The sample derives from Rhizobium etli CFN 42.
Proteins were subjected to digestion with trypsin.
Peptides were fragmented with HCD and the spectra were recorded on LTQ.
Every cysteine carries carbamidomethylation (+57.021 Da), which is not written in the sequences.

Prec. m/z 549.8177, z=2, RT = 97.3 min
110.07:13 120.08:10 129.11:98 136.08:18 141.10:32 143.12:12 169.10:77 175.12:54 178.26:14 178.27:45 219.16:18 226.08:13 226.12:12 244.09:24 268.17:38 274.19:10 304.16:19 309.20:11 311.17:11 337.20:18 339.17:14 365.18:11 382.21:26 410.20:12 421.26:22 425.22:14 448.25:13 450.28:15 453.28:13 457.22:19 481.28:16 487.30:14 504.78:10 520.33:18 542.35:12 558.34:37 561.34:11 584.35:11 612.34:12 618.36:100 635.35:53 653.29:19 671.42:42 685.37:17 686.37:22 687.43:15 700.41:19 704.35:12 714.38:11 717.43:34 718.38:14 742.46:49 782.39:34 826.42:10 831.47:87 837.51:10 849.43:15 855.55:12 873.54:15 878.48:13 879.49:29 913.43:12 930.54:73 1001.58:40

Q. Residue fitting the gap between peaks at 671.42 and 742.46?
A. Here the gap is 71.04, a match for alanine (A) with its residue mass of 71.04.

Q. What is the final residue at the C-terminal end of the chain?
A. R (arginine).

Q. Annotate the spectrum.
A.
175.12	y1 +R
487.30	y4 +LQA
558.34	y5 +A
671.42	y6 +L
742.46	y7 +A
855.55	y8 +I
244.09	b2 +EN
226.08	b2-H2O
339.17	b3-H2O
410.20	b4-H2O

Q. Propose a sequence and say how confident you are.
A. ENIALALQAR
Confidence: 0.99
Lower-ranked matches: none found
Likely co-fragmented peptide: PAVNVGLSVSR (2+, m/z 549.82): b2 169.10, b3 268.17, b4 382.21, y4 448.25, b5 481.28, y5 561.34, y6 618.36, y7 717.43, y8 831.47, y9 930.54, y10 1001.58